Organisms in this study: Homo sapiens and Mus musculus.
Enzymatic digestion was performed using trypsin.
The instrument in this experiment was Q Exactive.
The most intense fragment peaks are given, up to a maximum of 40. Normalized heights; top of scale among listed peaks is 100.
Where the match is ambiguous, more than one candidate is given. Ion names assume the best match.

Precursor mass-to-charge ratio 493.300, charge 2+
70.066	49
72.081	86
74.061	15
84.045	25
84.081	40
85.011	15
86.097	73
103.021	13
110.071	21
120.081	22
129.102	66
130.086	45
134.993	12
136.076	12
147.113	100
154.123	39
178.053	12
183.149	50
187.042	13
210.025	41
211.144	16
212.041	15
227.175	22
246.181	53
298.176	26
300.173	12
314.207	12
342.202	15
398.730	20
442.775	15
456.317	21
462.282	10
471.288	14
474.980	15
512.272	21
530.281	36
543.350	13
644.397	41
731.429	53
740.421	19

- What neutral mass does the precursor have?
  The value is 984.585 Da, the product of (m/z − 1.00728) and 2.

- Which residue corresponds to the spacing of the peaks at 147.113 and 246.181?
  A gap of 99.068 fits valine (V), residue mass 99.068.

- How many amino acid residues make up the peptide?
  It contains 9 residues.

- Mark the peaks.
  y1 +K at 147.11; y2 +V at 246.18; y8^2 at 442.78; b3 +TPV at 298.18; b7 at 740.42; y1-H2O at 129.10; y1-NH3 at 130.09; a1 at 74.06; internal VTI at 314.21; internal IDL at 342.20; imm P at 70.07; imm V at 72.08; imm K-NH3 at 84.08; imm L/I at 86.10

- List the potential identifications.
  TPVTIDLVK
Conf.: fairly confident